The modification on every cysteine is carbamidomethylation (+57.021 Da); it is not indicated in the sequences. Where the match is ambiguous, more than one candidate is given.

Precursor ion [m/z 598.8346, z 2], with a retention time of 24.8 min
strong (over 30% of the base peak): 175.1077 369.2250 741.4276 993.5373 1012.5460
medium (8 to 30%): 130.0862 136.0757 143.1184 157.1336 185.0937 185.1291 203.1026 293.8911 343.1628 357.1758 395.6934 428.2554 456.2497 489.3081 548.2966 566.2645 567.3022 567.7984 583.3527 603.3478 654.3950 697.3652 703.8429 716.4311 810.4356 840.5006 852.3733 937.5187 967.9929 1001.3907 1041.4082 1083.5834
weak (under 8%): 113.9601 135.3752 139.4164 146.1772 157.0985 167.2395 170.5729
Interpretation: LAGDVSATIPPR
Confidence in the match: very high, 99%
Elemental formula: C52H89N15O17
Explained intensity: 47%
Backbone bonds with an ion: 7 of 11
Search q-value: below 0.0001
Source protein: Aspartokinase (ask, A0A0D8FUD5)
Organism: Ferrimicrobium acidiphilum
Observed mass: 1195.655 Da
Stretches of unproven order: G3-D4, T8-I9, P10-R12
Fragment matches: {"369.2250": "y3", "583.3527": "y5", "654.3950": "y6", "741.4276": "y7", "840.5006": "y8", "1012.5460": "y10", "1083.5834": "y11", "185.1291": "b2", "357.1758": "b4", "456.2497": "b5", "937.5187": "y9-18", "810.4356": "b9-18", "157.1336": "a2", "343.1628": "int AGDV"}
Probable second peptide in the scan: TTGGYINSALAK/2 at m/z 598.32, with b2 203.1026, y5 489.3081, y6 603.3478, y7 716.4311, y10 993.5373

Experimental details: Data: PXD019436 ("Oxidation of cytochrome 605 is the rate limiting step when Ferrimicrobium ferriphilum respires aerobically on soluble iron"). This sample is of Ferrimicrobium acidiphilum DSM 19497 origin. Sample details: strain: DSM 19497; material: cells. Protease for the digest: trypsin. Instrument used: Orbitrap Fusion. Fragmentation used: HCD.